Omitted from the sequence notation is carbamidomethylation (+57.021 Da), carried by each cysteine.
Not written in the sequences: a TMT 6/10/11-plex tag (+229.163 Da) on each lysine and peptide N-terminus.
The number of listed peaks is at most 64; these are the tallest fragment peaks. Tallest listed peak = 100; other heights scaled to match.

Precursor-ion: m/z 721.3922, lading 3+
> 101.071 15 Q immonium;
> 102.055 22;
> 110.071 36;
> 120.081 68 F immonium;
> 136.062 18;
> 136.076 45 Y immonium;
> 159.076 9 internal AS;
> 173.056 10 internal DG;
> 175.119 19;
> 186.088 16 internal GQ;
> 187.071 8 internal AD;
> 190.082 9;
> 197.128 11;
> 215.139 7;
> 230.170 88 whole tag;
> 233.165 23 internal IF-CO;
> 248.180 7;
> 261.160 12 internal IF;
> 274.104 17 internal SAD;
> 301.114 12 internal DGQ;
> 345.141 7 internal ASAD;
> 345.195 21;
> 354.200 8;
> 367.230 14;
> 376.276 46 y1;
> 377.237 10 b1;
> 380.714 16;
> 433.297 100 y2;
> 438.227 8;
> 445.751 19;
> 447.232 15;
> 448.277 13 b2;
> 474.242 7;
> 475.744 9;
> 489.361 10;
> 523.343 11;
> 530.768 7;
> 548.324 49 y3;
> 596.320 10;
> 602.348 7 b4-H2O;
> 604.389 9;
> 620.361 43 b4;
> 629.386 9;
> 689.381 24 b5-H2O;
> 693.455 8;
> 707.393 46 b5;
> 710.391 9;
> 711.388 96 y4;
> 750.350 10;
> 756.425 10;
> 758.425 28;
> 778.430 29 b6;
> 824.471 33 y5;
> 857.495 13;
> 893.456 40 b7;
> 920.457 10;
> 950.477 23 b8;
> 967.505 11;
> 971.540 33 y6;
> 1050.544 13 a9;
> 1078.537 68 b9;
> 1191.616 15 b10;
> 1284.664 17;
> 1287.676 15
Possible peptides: {"FATASADGQIFIYDGK": 0.99}
Modified residues: only the fixed ones | Elemental formula: C94[13C]8H154N20[15N]2O29 | Calculated mass: 2161.1461 Da | Mass error: +4.0 ppm | Explained intensity: 70% | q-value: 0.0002 | Protein: WD repeat-containing protein 1 (Wdr1, Q5RKI0) | Residues: 204-219 | Species: Rattus norvegicus | Measured neutral mass: 2161.155 Da | Stretches of unproven order: T3-A4

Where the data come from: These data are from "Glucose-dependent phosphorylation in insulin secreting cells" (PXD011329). Organism(s): Rattus norvegicus. Recorded for this sample: strain: INS-1E; material: cell lysate; medium: Krebs-Ringer bicarbonate HEPES buffer; extract: TiO2 phosphopeptide-enriched; multiplexed conditions: high glucose 16.7 mM and low glucose 2.5 mM at 5, 30 and 60 min. For digestion, trypsin was used. Data were collected on LTQ Orbitrap Elite.